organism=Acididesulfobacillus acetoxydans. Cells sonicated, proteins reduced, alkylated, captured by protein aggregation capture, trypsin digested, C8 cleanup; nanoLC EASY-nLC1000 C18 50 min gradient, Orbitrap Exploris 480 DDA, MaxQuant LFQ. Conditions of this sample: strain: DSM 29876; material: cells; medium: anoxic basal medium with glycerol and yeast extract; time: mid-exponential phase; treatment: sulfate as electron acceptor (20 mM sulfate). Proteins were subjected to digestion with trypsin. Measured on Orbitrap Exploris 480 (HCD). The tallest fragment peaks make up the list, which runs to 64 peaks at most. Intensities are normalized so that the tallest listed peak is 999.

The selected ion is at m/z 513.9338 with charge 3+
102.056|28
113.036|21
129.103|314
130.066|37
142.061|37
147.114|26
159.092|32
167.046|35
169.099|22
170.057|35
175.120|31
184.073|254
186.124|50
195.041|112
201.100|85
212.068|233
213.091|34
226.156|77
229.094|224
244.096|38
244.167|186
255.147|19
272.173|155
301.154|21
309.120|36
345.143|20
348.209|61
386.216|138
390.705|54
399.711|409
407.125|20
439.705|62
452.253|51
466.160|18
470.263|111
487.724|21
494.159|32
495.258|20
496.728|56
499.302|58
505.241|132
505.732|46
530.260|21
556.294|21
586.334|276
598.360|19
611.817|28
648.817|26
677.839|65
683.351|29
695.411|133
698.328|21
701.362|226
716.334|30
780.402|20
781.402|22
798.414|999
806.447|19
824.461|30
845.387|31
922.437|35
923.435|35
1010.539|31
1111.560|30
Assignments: 147.11 (y1), 244.17 (y2), 470.26 (y4), 598.36 (y5), 695.41 (y6), 348.21 (y6++), 824.46 (y7), 1010.54 (y8), 556.29 (y9++), 677.84 (y11++), 186.12 (b2), 301.15 (b3), 530.26 (b5), 716.33 (b6), 845.39 (b7), 648.82 (b11++), 129.10 (y1-H2O), 226.16 (y2-H2O), 452.25 (y4-H2O), 806.45 (y7-H2O), 611.82 (y10-NH3++), 169.10 (b2-NH3), 698.33 (b6-H2O), 102.06 (E immonium), 159.09 (W immonium)
Best candidate: GKDQTWEPKPEPK
Posterior probability: 99%
Not ruled out: none close
PTMs: none
Molecular formula: C69H106N18O22
Theoretical neutral mass: 1538.7729 Da
Share of listed intensity explained: 26%
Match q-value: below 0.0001
Protein match: CRISPR-associated protein Csh2 (DEACI_0126, A0A8S0XCT7)
Location: 127-139
Taxon: Acididesulfobacillus acetoxydans
Precursor neutral mass: 1538.780 Da
Probably mixed in: NNPDSLNPR, 2+, precursor 513.75. Ions: 175.12 (y1), 229.09 (b2), 272.17 (y2), 386.22 (y3), 499.30 (y4), 586.33 (y5), 701.36 (y6), 798.41 (y7)